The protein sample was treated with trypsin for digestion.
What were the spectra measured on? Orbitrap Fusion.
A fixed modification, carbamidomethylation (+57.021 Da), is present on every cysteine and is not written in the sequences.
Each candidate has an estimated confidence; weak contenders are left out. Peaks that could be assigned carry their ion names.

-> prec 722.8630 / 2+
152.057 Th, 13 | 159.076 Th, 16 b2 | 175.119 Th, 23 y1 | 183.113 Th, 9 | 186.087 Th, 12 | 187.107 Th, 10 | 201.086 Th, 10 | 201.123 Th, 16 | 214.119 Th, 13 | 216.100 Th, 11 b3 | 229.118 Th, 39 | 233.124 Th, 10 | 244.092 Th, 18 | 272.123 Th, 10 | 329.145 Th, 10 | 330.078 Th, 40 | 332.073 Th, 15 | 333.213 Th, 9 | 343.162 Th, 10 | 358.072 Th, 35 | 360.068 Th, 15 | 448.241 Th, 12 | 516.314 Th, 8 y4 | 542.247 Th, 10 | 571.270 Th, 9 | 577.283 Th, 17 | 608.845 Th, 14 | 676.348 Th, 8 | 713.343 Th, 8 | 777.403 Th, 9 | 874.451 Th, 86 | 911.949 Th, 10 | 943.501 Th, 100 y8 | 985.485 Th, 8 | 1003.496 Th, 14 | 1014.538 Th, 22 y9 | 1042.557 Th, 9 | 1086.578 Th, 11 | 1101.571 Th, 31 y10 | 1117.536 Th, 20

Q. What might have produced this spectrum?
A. SAGQSAPQMALVER
Match probability: 98%
Probable second peptide in the scan: IDVNEPTVEDSVK, 2+, precursor 722.86. Ions: 229.118 b2, 333.213 y3, 448.241 y4, 571.270 b5, 577.283 y5, 676.348 y6, 777.403 y7, 874.451 y8, 1003.496 y9, 1117.536 y10